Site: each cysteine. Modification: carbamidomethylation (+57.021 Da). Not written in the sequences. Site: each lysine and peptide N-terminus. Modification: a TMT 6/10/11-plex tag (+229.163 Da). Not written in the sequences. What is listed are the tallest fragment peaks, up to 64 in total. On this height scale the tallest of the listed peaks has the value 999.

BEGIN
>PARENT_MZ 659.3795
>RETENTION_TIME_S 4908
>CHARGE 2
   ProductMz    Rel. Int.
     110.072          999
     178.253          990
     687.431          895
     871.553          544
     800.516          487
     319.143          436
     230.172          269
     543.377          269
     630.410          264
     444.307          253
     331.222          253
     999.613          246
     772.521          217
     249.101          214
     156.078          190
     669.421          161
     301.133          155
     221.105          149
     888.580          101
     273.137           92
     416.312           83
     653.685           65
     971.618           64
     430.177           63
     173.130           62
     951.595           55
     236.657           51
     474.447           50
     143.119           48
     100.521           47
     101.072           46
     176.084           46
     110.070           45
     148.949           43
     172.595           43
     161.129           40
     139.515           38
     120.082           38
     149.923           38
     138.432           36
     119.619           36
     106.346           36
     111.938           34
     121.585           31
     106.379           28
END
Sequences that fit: {"TIVSGIAQHY": "99%"}
Elemental formula: C57[13C]4H97N14[15N]O17 | Precursor mass error: +11.6 ppm | Share of listed intensity explained: 68% | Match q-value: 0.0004 | Protein match: Methionine--tRNA ligase (metG, B8FY31) | Position in protein: 583-592 | Protein's organism: Desulfitobacterium hafniense | Order not fixed by the main ion series: H9-Y10
Marked peaks:
Q immonium 101.072
H immonium 110.072
cleaved tag 230.172
y_2-H2O 301.133
y_2 319.143
b_1 331.222
a_2 416.312
y_3-NH3 430.177
b_2 444.307
b_3 543.377
b_4 630.410
b_5-H2O 669.421
b_5 687.431
a_6 772.521
b_6 800.516
b_7 871.553
a_8 971.618
b_8 999.613

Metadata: The sample was obtained from Desulfitobacterium hafniense DCB-2. Digest: trypsin. Fragmentation by HCD; spectra measured on Orbitrap Fusion Lumos.